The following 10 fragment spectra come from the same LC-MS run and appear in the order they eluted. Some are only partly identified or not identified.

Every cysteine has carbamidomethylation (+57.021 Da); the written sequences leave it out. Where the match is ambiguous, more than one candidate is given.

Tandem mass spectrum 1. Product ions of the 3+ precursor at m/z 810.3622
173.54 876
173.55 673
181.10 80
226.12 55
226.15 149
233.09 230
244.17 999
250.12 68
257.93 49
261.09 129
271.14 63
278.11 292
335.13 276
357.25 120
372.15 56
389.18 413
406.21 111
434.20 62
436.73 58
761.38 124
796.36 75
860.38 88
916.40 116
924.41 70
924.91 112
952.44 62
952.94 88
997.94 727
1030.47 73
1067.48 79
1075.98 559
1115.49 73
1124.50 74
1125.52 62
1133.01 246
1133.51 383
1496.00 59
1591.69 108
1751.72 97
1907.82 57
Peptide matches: none found

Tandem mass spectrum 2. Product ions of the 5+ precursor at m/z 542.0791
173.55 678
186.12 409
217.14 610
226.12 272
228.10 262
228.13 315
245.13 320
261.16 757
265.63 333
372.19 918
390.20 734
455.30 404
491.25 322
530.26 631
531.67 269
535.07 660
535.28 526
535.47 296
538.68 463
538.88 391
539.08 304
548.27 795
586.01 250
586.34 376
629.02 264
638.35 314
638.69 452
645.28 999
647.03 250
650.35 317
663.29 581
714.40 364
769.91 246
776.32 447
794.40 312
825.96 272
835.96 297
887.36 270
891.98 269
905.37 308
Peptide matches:
* KVNVVEQEKIDKLM(ox)IEMDGTENK: probable, 90%
What each peak is:
261.16 y2
265.63 y5-H2O^2
372.19 y3-H2O
390.20 y3
491.25 y4
530.26 y5-H2O
538.68 prec-NH3^5
538.88 prec-NH3^5 13C
539.08 prec-NH3^5 13C2
548.27 y5
638.35 b16^3
638.69 b16^3 13C
645.28 y6-H2O
663.29 y6
776.32 y7-H2O
835.96 b14^2
905.37 y8-H2O

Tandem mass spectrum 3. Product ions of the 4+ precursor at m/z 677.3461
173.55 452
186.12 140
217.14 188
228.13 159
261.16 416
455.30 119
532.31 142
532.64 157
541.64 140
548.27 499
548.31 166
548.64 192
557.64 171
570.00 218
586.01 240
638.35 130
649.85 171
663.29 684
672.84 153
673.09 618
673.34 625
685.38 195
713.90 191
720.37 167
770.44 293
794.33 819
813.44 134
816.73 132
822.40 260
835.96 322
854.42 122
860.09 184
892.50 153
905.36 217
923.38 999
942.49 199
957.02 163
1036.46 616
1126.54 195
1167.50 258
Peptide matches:
* KVNVVEQEKIDKLM(ox)IEMDGTENK: probable, 90%
What each peak is:
261.16 y2
548.27 y5
557.64 b14^3
638.35 b16^3
663.29 y6
672.84 prec-H2O^4
673.09 prec-NH3^4
673.34 prec-NH3^4 13C
720.37 b18^3
794.33 y7
835.96 b14^2
860.09 y22^3
892.50 b15^2
905.36 y8-H2O
923.38 y8
957.02 b16^2
1036.46 y9

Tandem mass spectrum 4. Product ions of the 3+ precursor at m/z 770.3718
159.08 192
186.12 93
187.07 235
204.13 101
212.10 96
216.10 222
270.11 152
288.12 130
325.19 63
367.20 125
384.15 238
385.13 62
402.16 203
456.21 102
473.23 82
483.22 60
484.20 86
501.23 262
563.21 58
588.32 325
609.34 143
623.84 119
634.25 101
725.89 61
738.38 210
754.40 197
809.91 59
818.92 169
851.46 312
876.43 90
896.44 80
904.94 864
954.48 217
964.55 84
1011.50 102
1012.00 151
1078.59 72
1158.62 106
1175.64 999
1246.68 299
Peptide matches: unidentified

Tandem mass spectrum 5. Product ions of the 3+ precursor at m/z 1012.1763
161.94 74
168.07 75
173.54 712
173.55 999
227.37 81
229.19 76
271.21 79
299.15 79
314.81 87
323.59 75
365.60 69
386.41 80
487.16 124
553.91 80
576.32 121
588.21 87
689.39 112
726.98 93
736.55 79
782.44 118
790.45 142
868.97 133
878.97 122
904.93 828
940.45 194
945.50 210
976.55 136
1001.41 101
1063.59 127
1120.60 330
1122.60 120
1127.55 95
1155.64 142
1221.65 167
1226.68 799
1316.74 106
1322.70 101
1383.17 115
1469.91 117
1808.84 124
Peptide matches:
* AKTTPPSVYPLAPGCGDTTGSSVTLGCLVK: probable, 90%
What each peak is:
487.16 int(PGCGD)
576.32 y5
588.21 int(PGCGDT)
689.39 y6
782.44 b8
790.45 y7
904.93 y18^2
940.45 y19^2
945.50 b9
976.55 y9
1063.59 y10
1120.60 y11
1155.64 b11
1221.65 y12
1226.68 b12
1322.70 y13
1808.84 y18

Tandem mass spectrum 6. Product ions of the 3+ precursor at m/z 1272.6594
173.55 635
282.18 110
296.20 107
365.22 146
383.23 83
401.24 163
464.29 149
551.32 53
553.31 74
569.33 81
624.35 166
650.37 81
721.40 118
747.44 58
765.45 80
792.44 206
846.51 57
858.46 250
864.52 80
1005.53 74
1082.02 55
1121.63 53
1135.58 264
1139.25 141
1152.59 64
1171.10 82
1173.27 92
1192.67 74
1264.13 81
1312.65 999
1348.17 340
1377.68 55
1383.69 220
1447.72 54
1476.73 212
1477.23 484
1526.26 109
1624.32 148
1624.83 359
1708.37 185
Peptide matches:
* VSLTPAPVVWAAPGEAPPELLCLASHFFPSEGLEVK: probable, 90%
What each peak is:
282.18 b3-H2O
296.20 int(PVV)
365.22 int(PAPV)
383.23 b4-H2O
401.24 b4
464.29 int(PAPVV)
551.32 b6-H2O
553.31 int(PVVWA)
569.33 b6
624.35 int(PVVWAA)
650.37 int(PAPVVW)
747.44 b8-H2O
765.45 b8
846.51 b9-H2O
858.46 y8
864.52 b9
1005.53 y9
1121.63 b11
1135.58 y20^2
1152.59 y10
1171.10 y21^2
1192.67 b12
1264.13 y23^2
1312.65 y24^2
1348.17 y25^2
1383.69 y26^2
1447.72 y13
1476.73 y27^2
1477.23 y27^2 13C
1526.26 y28^2
1624.32 y30^2
1624.83 y30^2 13C
1708.37 y32^2

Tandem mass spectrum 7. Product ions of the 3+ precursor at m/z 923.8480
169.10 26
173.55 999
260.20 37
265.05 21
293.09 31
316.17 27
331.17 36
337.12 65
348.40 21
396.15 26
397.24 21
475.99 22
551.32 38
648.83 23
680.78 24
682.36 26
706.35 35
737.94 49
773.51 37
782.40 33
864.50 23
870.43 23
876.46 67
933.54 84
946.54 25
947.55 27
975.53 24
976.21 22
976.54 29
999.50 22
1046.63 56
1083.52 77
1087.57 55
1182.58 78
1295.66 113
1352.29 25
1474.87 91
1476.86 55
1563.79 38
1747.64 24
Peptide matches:
* PSPGLVMESGQVLPAFLLCSTLLVIK: probable, 90%
What each peak is:
260.20 y2
316.17 int(PAF)
551.32 b6
682.36 b7
737.94 y13^2
773.51 y7
933.54 y8
1046.63 y9
1083.52 b11
1182.58 b12
1295.66 b13
1474.87 y13

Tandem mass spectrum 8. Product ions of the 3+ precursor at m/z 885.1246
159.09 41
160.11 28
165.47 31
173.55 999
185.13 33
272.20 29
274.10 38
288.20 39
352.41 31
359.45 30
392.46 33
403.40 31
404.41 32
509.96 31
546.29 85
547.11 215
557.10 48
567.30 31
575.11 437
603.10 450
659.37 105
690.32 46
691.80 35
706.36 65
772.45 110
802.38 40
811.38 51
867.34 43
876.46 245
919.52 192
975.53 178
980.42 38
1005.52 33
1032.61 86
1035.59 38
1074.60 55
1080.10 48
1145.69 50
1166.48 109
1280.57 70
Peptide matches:
* TKTPEDYADSSIAELLFLLEEIR: probable, 90%
What each peak is:
288.20 y2
546.29 y4
659.37 y5
690.32 b13^2
772.45 y6
802.38 b15-H2O^2
811.38 b15^2
919.52 y7
1032.61 y8
1145.69 y9

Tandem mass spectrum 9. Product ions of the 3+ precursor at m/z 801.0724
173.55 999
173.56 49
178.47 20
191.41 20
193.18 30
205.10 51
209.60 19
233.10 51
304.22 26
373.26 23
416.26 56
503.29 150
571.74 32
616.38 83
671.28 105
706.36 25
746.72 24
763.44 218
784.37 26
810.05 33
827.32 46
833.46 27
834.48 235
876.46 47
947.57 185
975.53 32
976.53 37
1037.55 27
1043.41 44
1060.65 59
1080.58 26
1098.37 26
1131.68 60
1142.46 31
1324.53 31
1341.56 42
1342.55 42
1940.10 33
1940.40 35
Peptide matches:
* TMADSSYASEVQAILAFLSLQR: confident, 99%
What each peak is:
205.10 a2
233.10 b2
416.26 y3
503.29 y4
616.38 y5
763.44 y6
827.32 b8
834.48 y7
947.57 y8
1043.41 b10
1060.65 y9
1131.68 y10
1142.46 b11
1324.53 b13-NH3
1341.56 b13
1342.55 b13 13C

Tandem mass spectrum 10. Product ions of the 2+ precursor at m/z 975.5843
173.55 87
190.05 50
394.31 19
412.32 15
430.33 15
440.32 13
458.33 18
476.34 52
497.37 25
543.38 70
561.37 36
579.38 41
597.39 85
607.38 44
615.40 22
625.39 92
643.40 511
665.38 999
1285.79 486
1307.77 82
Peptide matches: none found

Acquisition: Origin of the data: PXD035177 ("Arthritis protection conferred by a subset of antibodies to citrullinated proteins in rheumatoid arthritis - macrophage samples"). Species sampled: Mus musculus. The study tests whether monoclonal anti-citrullinated protein antibodies from rheumatoid arthritis patients are pathogenic or protective in mouse arthritis models. For this dataset, proteins from LPS-stimulated mouse macrophages were immunoprecipitated with biotinylated monoclonal antibodies (E4, the L2 antibody and the E4 mutant) to compare which proteins each antibody binds. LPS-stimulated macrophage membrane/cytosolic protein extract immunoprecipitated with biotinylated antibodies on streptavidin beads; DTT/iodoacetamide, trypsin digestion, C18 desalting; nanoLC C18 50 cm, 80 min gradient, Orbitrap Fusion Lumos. Conditions of this sample: material: macrophage protein extract; treatment: LPS stimulation overnight; dose: 500 ng/ml LPS; extract: immunoprecipitation with biotinylated monoclonal antibody. Digestion of the proteins employed trypsin. Peptides were fragmented with HCD and the spectra were recorded on Orbitrap Fusion Lumos.